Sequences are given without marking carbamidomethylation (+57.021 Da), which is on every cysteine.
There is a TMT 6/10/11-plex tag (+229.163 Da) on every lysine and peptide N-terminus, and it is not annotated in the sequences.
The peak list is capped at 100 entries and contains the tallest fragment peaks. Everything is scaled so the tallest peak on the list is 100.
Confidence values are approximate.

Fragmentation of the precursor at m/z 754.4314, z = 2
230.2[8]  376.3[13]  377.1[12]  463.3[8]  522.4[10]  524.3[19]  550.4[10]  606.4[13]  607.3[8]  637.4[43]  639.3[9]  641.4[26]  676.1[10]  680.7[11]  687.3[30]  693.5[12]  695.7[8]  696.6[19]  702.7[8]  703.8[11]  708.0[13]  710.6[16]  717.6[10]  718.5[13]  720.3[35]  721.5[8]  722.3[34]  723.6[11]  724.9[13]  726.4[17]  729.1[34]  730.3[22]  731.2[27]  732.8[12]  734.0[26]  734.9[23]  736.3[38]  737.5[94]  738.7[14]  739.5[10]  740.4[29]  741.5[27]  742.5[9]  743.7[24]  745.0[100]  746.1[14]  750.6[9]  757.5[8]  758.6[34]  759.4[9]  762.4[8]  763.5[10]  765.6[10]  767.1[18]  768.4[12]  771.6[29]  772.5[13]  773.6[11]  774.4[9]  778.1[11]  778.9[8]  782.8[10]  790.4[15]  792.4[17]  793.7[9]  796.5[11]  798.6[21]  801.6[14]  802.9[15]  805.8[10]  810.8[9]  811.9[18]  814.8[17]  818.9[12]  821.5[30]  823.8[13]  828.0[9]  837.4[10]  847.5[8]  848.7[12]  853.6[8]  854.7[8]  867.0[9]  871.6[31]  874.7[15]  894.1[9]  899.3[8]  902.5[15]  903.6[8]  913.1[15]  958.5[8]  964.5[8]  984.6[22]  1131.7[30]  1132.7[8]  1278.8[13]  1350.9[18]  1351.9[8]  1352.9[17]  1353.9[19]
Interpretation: FFYAISSSK (0.99)
PTMs: only the fixed ones | Molecular formula: C67[13C]8H112N12[15N]2O18 | Precursor error: -0.4 ppm | Cleavages seen: 8 of 8 | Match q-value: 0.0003 | Protein match: Golgi pH regulator A (GPR89A, B7ZAQ6) | Position in protein: 366-374 | Residues whose order the peaks leave open: none
Fragment matches: precursor-H2O^2 745.0; y4 637.4; b4 758.6; b5 871.6; b3 687.3; y8 1131.7; y6 821.5; b4-H2O 740.4; y7 984.6; b2 524.3; y1 376.3; y3 550.4; b4+i 759.4; y5 750.6; b5-H2O 853.6; b6 958.5; y2 463.3; b8 1132.7

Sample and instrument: Material from Homo sapiens was analysed. Digestion enzyme: trypsin. The fragmentation method was CID, and the measurements were made on Orbitrap Fusion. Fragment masses are of low resolution, good to about 0.5 m/z.